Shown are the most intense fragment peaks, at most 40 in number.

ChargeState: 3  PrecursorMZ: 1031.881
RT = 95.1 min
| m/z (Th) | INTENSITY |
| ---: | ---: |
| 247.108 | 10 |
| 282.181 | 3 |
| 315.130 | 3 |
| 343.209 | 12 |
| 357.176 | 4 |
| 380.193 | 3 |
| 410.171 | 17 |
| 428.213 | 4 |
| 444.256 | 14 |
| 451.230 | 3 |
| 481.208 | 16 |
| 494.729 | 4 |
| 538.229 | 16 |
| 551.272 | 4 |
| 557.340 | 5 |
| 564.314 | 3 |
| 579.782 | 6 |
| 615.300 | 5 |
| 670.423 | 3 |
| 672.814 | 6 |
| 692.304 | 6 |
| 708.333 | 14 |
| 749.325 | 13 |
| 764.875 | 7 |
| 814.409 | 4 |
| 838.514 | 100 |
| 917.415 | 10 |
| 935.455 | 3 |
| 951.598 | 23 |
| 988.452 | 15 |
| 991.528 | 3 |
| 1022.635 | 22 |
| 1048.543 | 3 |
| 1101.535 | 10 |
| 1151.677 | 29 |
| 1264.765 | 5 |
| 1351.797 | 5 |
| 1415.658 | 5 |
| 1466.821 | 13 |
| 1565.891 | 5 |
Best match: [Delta:H(2)C(2)]-YGYAGPGGPAALGADALVDSLEALPALLTPAR (85%)
Mods: an acetaldehyde adduct on the N-terminus
Theoretical neutral mass: 3092.6183 Da
Share of listed intensity explained: 85%
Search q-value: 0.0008
Species: Cupriavidus necator
Neutral mass: 3092.621 Da
Ions assigned: {"343.21": "y3", "444.26": "y4", "557.34": "y5", "670.42": "y6", "838.51": "y8", "951.60": "y9", "1022.64": "y10", "1151.68": "y11", "1264.77": "y12", "1351.80": "y13", "1466.82": "y14", "1565.89": "y15", "247.11": "b2", "410.17": "b3", "481.21": "b4", "538.23": "b5", "692.30": "b7", "749.33": "b8", "917.42": "b10", "988.45": "b11", "1101.54": "b12", "1415.66": "b16", "282.18": "ALP internal", "315.13": "GADA internal", "357.18": "LGAD internal", "380.19": "PGGPA internal", "451.23": "PGGPAA internal"}

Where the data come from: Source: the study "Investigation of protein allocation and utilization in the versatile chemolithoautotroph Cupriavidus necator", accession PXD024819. Derived from Cupriavidus necator H16. Conditions of this sample: strain: H16 (DSM 428); genome: GCA_000009285.2; material: whole cells; setting: chemostat steady state; medium: minimal medium, ammonium limitation (fructose carbon source); dilution rate: 0.20 per hour. The protease used was trypsin. The instrument was Q Exactive HF, and the fragmentation method was HCD.